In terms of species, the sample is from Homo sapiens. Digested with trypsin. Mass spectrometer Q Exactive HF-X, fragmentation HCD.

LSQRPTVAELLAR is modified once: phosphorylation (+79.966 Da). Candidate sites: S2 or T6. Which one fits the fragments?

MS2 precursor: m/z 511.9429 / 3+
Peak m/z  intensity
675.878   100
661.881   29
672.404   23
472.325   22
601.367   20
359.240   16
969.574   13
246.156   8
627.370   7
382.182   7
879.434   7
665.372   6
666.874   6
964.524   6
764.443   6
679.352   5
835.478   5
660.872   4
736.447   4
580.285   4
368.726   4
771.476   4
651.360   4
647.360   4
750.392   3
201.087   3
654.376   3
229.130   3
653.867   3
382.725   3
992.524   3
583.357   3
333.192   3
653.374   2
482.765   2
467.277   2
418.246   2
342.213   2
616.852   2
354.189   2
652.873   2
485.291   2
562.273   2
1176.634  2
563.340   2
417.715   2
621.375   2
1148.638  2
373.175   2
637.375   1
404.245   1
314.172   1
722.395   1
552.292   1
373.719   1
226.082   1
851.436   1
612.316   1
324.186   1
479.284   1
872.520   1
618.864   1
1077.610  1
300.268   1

Checked against y10(2+) at 563.340, y11(2+) at 627.370 and y9 at 969.574: S2 fits, no fit for T6. The position is S2, as in LS[Phospho]QRPTVAELLAR.

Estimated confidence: very strong, 99%
Assigned peaks:
y2	246.156
y3	359.240
y4	472.325
y5	601.367
y6	672.404
y7	771.476
y8	872.520
y9	969.574
y9(2+)	485.291
y10(2+)	563.340
y11(2+)	627.370
b6(2+)	382.182
y2-17	229.130
y3-17	342.213
y5-18	583.357
y12-98(2+)	661.881
b4-98	467.277
b6-98	665.372
b6-98(2+)	333.192
b6-18(2+)	373.175
b7-98	764.443
b7-98(2+)	382.725
b8-98	835.478
b8-98(2+)	418.246
b9-98	964.524
b9-98(2+)	482.765
b10-98	1077.610
precursor-98(3+)	479.284
AE internal	201.087
AEL internal	314.172